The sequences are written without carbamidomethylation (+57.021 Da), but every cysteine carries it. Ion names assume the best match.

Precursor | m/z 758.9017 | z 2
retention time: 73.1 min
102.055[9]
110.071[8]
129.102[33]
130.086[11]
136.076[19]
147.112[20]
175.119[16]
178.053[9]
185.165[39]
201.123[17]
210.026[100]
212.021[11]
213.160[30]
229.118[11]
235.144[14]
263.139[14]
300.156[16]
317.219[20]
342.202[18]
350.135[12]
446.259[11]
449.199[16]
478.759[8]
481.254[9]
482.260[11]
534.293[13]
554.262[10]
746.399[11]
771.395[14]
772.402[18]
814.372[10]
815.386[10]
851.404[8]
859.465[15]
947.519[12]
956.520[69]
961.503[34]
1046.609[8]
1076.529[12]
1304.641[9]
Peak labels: y1 +K = 147.112; y8 = 961.503; y8^2 = 481.254; y9 +D = 1076.529; y11 +EV = 1304.641; b2 +VI = 213.160; b3 +E = 342.202; y1-18 = 129.102; y1-17 = 130.086; a2 = 185.165; imm E = 102.055
Call: VIEVDPDTKEMLK
Conf.: probable
Calculated mass: 1515.7854 Da
Intensity explained: 31%
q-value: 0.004
Source protein: Small ribosomal subunit protein eS17 (DPMN_113043, A0A9D4QQB1)
Location: 96-108
Neutral mass: 1515.789 Da
Peptide ends: one end was not made by the enzyme
Residues whose order the peaks leave open: V1-I2, P6-L12

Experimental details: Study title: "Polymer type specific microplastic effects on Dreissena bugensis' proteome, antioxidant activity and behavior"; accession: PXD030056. The sample was prepared from Dreissena rostriformis bugensis. Sample details: material: digestive gland. The protease here was trypsin. The mass spectrometer was Q Exactive HF-X.